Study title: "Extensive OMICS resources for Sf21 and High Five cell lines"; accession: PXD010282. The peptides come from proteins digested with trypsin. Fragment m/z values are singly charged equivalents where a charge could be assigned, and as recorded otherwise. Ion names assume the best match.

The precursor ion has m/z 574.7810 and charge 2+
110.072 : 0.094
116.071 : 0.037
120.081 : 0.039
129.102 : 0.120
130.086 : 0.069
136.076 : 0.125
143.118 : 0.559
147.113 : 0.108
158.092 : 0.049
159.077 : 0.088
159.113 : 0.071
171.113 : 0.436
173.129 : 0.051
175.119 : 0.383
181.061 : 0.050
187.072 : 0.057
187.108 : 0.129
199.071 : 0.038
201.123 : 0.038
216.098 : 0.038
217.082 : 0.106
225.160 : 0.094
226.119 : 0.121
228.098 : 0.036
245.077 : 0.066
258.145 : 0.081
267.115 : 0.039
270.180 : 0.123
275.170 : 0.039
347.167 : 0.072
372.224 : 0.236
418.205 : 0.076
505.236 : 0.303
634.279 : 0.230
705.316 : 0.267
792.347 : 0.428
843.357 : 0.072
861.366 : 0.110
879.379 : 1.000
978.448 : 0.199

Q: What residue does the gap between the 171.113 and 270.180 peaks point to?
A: With a residue mass of 99.068, valine (V) matches the gap of 99.067.

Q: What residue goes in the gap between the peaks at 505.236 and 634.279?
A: The separation is 129.043, consistent with glutamate (E) at residue mass 129.043.

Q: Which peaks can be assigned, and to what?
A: 143.118 a2 | 158.092 y1-NH3 | 159.077 SA internal | 159.113 VS-CO internal | 171.113 b2 | 175.119 y1 | 187.108 VS internal | 199.071 ES-H2O internal | 216.098 SAG internal | 217.082 ES internal | 270.180 b3 | 347.167 y3 | 418.205 y4 | 505.236 y5 | 634.279 y6 | 705.316 y7 | 792.347 y8 | 861.366 y9-H2O | 879.379 y9 | 978.448 y10

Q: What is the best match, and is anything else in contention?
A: GLVSSAESAGDR (firm, 99%)

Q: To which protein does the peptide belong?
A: Nuclear pore complex protein Nup98-Nup96 (LOC118280944, A0A9R0F2A6, Spodoptera frugiperda), residues 1751 to 1762.

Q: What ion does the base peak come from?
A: Identity of m/z 879.379: y9 - the last 9 residues (SSAESAGDR), charge 1+.